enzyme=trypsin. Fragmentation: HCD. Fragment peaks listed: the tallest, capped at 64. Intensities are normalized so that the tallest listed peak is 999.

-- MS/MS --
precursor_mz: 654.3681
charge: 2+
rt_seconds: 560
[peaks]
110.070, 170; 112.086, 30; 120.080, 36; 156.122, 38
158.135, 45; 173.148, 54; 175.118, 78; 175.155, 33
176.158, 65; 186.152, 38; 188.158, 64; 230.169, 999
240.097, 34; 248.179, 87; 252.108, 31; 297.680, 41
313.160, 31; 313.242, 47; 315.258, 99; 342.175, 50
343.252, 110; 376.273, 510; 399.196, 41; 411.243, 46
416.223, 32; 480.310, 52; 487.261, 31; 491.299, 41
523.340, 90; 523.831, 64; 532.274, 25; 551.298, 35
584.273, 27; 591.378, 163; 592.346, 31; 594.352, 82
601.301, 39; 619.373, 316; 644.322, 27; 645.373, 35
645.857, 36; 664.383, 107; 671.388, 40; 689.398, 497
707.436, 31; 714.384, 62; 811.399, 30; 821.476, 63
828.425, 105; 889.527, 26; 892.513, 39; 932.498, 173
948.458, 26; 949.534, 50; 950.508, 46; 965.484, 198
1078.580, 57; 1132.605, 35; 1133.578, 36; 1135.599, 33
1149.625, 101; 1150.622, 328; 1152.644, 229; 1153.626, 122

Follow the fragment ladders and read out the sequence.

Taking the precursor at m/z 654.3681 with its charge of 2+, we get a neutral mass of 1306.722 Da.

Reading the y ions from the C-terminus, with water plus a proton (19.018) as the start:
y1 175.118: +156.100 = R
y ion 416.223: +241.105 = residues not identified by this step
y ion 487.261: +71.038 = A
y ion 601.301: +114.040 = N
y ion 714.384: +113.083 = L/I
y ion 828.425: +114.041 = N
y ion 965.484: +137.059 = H
How far from the last y ion to MH+? 342.24 = L/I with the terminal +229.16

b series (read from the N-terminus; start 1.007, a proton):
b1 343.252: +342.245 = L/I with the terminal +229.16
b2 480.310: +137.058 = H
b3 594.352: +114.042 = N
b4 707.436: +113.084 = L/I
b5 821.476: +114.040 = N
b6 892.513: +71.037 = A
b7 949.534: +57.021 = G
From the final b ion to the full peptide (MH+, water subtracted): 340.18 = residues not identified by this step

From b 949.534, y 175.118 and the neutral mass: 184.08 = a gap, perhaps P + S

Result: [+229.1629]-LHNLNAG[184.08]R, incomplete where a mass is shown. L = Leu or Ile.

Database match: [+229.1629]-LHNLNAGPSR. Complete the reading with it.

- PS: calculated 184.085, observed 184.08
Calculated mass 1306.731 Da; observed 1306.722 Da.

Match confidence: 99%
Ion assignments:
230.169 → cleaved tag
965.484 → y9
110.070 → Imm-H
343.252 → b1
828.425 → y8
315.258 → a1
594.352 → b3
175.118 → y1
821.476 → b5
714.384 → y7
480.310 → b2
342.175 → y3-17
949.534 → b7
411.243 → b5(2+)
399.196 → y4-17
601.301 → y6
892.513 → b6
645.857 → parent-17(2+)
416.223 → y4
487.261 → y5
707.436 → b4
811.399 → y8-17
112.086 → Imm-R-17
584.273 → y6-17
948.458 → y9-17